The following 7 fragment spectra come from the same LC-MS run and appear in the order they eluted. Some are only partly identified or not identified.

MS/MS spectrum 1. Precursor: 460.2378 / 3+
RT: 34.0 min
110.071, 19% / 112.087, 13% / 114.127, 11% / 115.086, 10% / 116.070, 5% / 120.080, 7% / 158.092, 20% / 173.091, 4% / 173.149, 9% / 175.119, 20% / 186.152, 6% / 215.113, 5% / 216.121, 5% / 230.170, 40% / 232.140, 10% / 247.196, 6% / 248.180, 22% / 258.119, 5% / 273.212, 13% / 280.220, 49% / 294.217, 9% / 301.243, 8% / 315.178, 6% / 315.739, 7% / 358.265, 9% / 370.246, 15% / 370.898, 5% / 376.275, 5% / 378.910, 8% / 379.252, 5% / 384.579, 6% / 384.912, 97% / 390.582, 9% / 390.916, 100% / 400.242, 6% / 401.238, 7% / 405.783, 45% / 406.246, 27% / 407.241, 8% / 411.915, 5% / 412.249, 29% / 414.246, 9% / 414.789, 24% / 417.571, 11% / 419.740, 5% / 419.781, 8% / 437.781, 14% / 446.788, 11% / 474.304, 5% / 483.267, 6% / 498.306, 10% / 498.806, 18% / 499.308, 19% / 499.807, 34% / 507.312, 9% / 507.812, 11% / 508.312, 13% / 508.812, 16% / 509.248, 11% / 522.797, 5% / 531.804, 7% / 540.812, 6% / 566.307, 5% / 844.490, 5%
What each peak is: 175.119 (y1 +R), 232.140 (y2 +G), 294.217 (b1++ +[+229.1629]-K[+229.1629]), 158.092 (y1-NH3), 215.113 (y2-NH3), 315.178 (y3-CH4SO), 414.246 (y4-CH4SO), 112.087 (immonium R-NH3), 230.170 (cleaved tag)
Candidates, best first:
1. [+229.1629]-K[+229.1629]M[+15.9949]S[+79.9663]VM[+15.9949]GR: 0.90
Backbone bonds with an ion: 3 of 6
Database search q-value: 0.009
Precursor neutral mass: 1377.692 Da
Residues the ladder does not order: M2-M5

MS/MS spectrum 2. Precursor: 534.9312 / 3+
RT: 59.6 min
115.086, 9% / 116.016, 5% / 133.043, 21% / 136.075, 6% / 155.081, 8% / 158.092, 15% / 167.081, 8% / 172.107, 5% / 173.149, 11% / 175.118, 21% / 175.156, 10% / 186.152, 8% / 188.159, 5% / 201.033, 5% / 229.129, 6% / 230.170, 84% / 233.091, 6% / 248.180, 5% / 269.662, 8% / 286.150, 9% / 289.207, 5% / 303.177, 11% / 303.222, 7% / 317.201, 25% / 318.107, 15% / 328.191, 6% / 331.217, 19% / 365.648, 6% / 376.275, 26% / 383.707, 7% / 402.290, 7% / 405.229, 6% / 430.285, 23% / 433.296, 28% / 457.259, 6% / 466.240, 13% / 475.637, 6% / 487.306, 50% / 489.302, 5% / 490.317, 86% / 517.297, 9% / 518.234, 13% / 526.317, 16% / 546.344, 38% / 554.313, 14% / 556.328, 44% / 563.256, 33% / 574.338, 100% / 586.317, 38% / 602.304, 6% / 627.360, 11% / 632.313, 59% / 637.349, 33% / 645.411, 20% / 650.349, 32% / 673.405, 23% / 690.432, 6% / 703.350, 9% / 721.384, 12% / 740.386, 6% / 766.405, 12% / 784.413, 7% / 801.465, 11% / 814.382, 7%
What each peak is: 376.275 (y1 +K[+229.1629]), 433.296 (y2 +G), 490.317 (y3 +G), 650.349 (y4 +C[+57.0215]), 721.384 (y5 +A), 331.217 (b1 +[+229.1629]-T), 517.297 (b2 +W), 586.317 (b3-H3PO4), 784.413 (b5-H3PO4), 303.222 (a1), 489.302 (a2), 133.043 (immonium C(cam)), 230.170 (cleaved tag)
Candidates, best first:
1. [+229.1629]-TWS[+79.9663]PTAC[+57.0215]GGK[+229.1629]: 0.95
Backbone bonds with an ion: 7 of 9
Precursor neutral mass: 1601.772 Da
Residues the ladder does not order: S3-T5
Likely also present: [+229.1629]-SLGSVQAPS[+79.9663]YGAR, 3+, precursor 534.60. Ions: 175.118 (y1), 303.177 (y3), 430.285 (b2), 466.240 (y4), 487.306 (b3), 574.338 (b4), 673.405 (b5), 801.465 (b6)

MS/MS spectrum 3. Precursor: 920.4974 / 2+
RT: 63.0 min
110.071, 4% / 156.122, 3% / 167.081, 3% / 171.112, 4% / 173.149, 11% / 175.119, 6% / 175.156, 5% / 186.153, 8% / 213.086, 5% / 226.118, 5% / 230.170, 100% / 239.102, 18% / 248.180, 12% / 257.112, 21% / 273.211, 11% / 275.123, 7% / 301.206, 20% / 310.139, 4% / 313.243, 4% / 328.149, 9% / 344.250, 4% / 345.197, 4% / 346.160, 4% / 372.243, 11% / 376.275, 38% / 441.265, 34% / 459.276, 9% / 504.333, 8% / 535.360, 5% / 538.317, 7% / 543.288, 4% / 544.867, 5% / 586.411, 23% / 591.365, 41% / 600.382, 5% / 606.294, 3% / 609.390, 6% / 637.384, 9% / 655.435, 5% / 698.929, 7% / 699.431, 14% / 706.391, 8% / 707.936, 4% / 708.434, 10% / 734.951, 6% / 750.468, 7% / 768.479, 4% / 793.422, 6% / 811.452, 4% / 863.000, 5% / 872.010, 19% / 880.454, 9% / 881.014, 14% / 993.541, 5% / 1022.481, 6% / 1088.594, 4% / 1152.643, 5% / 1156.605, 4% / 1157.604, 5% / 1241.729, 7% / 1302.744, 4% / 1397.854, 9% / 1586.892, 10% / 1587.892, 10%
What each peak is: 376.275 (y1 +K[+229.1629]), 504.333 (y2 +Q), 591.365 (y3 +S), 301.206 (b1 +[+229.1629]-A), 372.243 (b2 +A), 441.265 (b3-H3PO4), 538.317 (b4-H3PO4), 637.384 (b5-H3PO4), 750.468 (b6-H3PO4), 273.211 (a1), 344.250 (a2), 230.170 (cleaved tag)
Candidates, best first:
1. [+229.1629]-AAS[+79.9663]PVLLSSNSQK[+229.1629]: 0.60
2. [+229.1629]-AASPVLLS[+79.9663]SNSQK[+229.1629]: 0.25
Precursor neutral mass: 1838.980 Da

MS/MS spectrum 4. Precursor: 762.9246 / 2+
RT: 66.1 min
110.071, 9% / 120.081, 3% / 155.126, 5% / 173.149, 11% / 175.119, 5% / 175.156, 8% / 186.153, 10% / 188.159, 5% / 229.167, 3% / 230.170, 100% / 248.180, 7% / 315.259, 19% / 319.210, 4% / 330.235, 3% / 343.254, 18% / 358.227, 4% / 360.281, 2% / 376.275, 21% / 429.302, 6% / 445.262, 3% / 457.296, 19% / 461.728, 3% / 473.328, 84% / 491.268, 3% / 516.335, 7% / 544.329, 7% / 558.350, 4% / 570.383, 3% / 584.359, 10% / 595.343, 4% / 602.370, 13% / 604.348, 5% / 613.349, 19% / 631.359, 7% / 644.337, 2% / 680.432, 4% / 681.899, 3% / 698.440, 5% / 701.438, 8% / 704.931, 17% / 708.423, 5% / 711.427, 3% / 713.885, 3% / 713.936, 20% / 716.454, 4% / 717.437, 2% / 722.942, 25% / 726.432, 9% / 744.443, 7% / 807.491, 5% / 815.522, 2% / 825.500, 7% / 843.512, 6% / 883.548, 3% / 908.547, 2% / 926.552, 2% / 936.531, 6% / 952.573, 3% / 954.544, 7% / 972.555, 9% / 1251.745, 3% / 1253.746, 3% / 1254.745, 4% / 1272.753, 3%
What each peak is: 376.275 (y1 +K[+229.1629]), 473.328 (y2 +P), 602.370 (y3 +E), 701.438 (y4 +V), 491.268 (y6++ +S[+79.9663]I), 343.254 (b1 +[+229.1629]-L), 457.296 (b2 +N), 544.329 (b3 +S), 584.359 (y3-H2O), 883.548 (y6-H3PO4), 613.349 (b4-H3PO4), 726.432 (b5-H3PO4), 825.500 (b6-H3PO4), 954.544 (b7-H3PO4), 315.259 (a1), 429.302 (a2), 516.335 (a3), 713.936 (precursor-H3PO4++), 230.170 (cleaved tag)
Candidates, best first:
1. [+229.1629]-LNSS[+79.9663]IVEPK[+229.1629]: 0.98
Backbone bonds with an ion: 7 of 8
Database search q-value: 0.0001
Precursor neutral mass: 1523.835 Da
Residues the ladder does not order: S4-I5

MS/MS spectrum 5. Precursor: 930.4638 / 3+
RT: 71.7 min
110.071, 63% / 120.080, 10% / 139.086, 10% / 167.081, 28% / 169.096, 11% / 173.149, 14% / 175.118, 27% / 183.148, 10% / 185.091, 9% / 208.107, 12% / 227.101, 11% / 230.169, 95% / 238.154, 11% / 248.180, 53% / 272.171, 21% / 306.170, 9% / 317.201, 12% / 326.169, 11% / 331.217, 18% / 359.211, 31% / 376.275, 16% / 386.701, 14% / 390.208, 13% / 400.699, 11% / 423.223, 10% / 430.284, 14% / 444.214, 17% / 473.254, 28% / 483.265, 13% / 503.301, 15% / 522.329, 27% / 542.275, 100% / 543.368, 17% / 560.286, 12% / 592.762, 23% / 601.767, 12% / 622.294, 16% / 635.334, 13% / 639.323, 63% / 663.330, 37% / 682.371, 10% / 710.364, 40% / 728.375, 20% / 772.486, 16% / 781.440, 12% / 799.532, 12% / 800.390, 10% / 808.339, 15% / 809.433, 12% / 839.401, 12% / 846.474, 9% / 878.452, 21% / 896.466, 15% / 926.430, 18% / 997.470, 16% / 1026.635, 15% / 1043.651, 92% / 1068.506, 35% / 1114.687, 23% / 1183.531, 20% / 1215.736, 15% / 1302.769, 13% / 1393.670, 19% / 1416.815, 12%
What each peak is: 175.118 (y1 +R), 272.171 (y2 +P), 799.532 (y5 +GLK[+229.1629]), 1043.651 (y7 +PF), 522.329 (y7++), 1114.687 (y8 +A), 1215.736 (y9 +T), 1302.769 (y10 +S), 1416.815 (y11 +N), 359.211 (b1 +[+229.1629]-E), 473.254 (b2 +N), 560.286 (b3 +S), 728.375 (b5 +PA), 1026.635 (y7-NH3), 542.275 (b3-H2O), 639.323 (b4-H2O), 710.364 (b5-H2O), 809.433 (b6-H2O), 896.466 (b7-H3PO4), 331.217 (a1), 167.081 (internal SP-H2O), 169.096 (internal PA), 185.091 (internal SP), 772.486 (internal PFGLK[+229.1629]), 120.080 (immonium F), 230.169 (cleaved tag)
Candidates, best first:
1. [+229.1629]-ENSPAVS[+79.9663]PTT[+79.9663]NSTAPFGLK[+229.1629]PR: 0.35
2. [+229.1629]-ENSPAVS[+79.9663]PT[+79.9663]TNSTAPFGLK[+229.1629]PR: 0.35
3. [+229.1629]-ENS[+79.9663]PAVSPT[+79.9663]TNSTAPFGLK[+229.1629]PR: 0.10
4. [+229.1629]-ENS[+79.9663]PAVSPTT[+79.9663]NSTAPFGLK[+229.1629]PR: 0.10
Precursor neutral mass: 2788.370 Da

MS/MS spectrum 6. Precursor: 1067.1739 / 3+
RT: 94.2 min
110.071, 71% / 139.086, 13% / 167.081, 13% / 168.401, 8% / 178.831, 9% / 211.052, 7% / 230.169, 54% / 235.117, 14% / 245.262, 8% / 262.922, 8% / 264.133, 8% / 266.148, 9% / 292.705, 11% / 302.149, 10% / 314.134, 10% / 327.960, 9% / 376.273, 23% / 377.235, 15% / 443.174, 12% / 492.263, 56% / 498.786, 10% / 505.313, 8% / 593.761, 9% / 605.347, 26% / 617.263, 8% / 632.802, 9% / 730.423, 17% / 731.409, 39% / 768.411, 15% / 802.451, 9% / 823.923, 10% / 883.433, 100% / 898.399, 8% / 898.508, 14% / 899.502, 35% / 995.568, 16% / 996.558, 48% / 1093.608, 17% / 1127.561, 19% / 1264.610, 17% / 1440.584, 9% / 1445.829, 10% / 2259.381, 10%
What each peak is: 376.273 (y1 +K[+229.1629]), 730.423 (y4 +PEQ), 898.508 (y6 +PA), 995.568 (y7 +P), 377.235 (b1 +[+229.1629]-F), 492.263 (b2 +D), 605.347 (b3 +I), 768.411 (b4 +Y), 883.433 (b5 +D), 1127.561 (b7 +PF), 1264.610 (b8 +H), 632.802 (b8++), 235.117 (internal HP), 266.148 (internal PPA), 314.134 (internal PTD), 443.174 (internal PTDE), 110.071 (immonium H), 230.169 (cleaved tag)
Candidates, best first:
1. [+229.1629]-FDIYDPFHPTDEAYS[+79.9663]PPPAPEQK[+229.1629]: 0.60
2. [+229.1629]-FDIYDPFHPTDEAY[+79.9663]SPPPAPEQK[+229.1629]: 0.30
3. [+229.1629]-FDIYDPFHPT[+79.9663]DEAYSPPPAPEQK[+229.1629]: 0.10
Precursor neutral mass: 3198.500 Da

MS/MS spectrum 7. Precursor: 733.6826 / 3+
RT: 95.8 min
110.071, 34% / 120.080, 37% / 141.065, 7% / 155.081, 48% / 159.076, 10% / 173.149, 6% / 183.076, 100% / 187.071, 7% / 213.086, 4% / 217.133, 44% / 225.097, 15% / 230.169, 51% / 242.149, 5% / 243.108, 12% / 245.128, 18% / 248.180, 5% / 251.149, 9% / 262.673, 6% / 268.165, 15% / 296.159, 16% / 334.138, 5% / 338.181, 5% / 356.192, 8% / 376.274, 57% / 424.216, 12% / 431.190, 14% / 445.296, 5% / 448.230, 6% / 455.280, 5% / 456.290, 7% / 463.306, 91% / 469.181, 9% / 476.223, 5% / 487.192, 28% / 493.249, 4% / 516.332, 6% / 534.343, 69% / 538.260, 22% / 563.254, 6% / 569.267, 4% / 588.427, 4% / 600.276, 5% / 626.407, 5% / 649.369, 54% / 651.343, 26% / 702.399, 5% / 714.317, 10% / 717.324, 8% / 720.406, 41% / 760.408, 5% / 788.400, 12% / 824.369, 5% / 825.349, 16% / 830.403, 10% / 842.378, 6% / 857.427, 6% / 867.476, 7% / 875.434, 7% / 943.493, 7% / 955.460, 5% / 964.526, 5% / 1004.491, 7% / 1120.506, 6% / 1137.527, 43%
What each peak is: 376.274 (y1 +K[+229.1629]), 463.306 (y2 +S), 534.343 (y3 +A), 649.369 (y4 +D), 720.406 (y5 +A), 867.476 (y6 +F), 964.526 (y7 +P), 445.296 (y2-H2O), 516.332 (y3-H2O), 702.399 (y5-H2O), 183.076 (b2-H3PO4), 296.159 (b3-H3PO4), 424.216 (b4-H3PO4), 538.260 (b5-H3PO4), 651.343 (b6-H3PO4), 788.400 (b7-H3PO4), 875.434 (b8-H3PO4), 1137.527 (b10-H3PO4), 569.267 (b10-H3PO4++), 141.065 (internal AS-H2O), 159.076 (internal AS), 187.071 (internal AD), 213.086 (internal DP), 217.133 (internal PF-CO), 225.097 (internal HS), 242.149 (internal IQ), 243.108 (internal QN), 245.128 (internal PF), 251.149 (internal LH), 334.138 (internal FAD), 338.181 (internal LHS), 356.192 (internal IQN), 431.190 (internal DPFA), 487.192 (internal HSFD), 493.249 (internal QNLH), 110.071 (immonium H), 120.080 (immonium F), 230.169 (cleaved tag)
Candidates, best first:
1. [+42.0106]-S[+79.9663]AIQNLHSFDPFADASK[+229.1629]: 0.99
Backbone bonds with an ion: 7 of 16
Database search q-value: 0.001
Precursor neutral mass: 2198.026 Da
Residues the ladder does not order: S1-D10

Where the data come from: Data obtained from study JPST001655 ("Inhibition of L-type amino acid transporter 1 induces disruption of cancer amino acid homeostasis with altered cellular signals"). The sample analysed here came from Homo sapiens. Recorded for this sample: material: biliary tract cancer cells; strain: KKU-100; time: 15 min; extract: Fe(III)-IMAC phosphopeptide enrichment. Enzyme used for proteolysis: trypsin. Instrument for these spectra: Q Exactive.